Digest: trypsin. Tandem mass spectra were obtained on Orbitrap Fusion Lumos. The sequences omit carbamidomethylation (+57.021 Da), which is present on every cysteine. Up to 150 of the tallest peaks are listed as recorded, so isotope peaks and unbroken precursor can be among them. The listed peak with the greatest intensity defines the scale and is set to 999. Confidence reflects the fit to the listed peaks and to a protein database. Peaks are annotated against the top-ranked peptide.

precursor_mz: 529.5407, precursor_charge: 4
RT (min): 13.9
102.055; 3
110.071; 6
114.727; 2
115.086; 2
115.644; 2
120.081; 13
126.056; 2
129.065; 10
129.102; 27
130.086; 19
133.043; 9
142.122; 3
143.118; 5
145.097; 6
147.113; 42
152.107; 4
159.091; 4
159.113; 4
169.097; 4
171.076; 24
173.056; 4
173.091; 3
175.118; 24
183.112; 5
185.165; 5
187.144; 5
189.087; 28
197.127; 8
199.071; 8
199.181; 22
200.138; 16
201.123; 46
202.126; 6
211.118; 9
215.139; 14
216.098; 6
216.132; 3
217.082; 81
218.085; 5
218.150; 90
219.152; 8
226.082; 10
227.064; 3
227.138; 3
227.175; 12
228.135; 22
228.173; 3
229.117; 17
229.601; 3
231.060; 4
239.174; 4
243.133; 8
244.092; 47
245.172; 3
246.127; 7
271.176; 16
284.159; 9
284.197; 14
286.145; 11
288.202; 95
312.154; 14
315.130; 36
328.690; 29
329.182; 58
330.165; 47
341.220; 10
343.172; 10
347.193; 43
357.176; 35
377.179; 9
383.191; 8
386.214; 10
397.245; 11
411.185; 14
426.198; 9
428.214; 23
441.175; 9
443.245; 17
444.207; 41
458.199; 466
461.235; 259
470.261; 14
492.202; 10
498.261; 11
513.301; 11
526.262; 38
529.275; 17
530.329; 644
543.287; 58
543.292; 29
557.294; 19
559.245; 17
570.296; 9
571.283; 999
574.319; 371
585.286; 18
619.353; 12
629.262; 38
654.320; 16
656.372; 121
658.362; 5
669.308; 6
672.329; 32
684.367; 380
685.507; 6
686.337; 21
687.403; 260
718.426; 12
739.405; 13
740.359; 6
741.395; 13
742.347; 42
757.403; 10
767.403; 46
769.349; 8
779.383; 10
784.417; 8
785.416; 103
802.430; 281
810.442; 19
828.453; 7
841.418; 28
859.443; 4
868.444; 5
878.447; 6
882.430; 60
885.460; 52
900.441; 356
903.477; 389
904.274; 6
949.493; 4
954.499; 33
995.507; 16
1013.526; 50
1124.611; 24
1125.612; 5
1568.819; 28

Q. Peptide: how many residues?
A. Residue count: 19.

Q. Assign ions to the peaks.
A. 175.118 -> y1+; 377.179 -> y3+; 492.202 -> y4+; 629.262 -> y5+; 315.130 -> y5++; 742.347 -> y6+; 841.418 -> y7+; 954.499 -> y8+; 1124.611 -> y10+; 619.353 -> y11++; 903.477 -> y16++; 197.127 -> b2+; 718.426 -> b7+; 878.447 -> b8+; 687.403 -> b13++; 110.071 -> imm. H; 133.043 -> imm. C(cam); 1125.612 -> y10+ isotope

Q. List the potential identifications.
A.
  VPLHSLACLGLLVLHDSDR (99%)

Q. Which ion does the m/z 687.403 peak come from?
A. m/z 687.403 is labelled b13++, which refers to the first 13 residues (VPLHSLACLGLLV), charge 2+.

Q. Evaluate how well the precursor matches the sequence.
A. Calculated m/z 529.5399 implies an error of +1.4 ppm.

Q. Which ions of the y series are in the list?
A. y1, y3, y4, y5, y6, y7, y8, y10, y11 and y16.

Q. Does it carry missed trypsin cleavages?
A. No, none.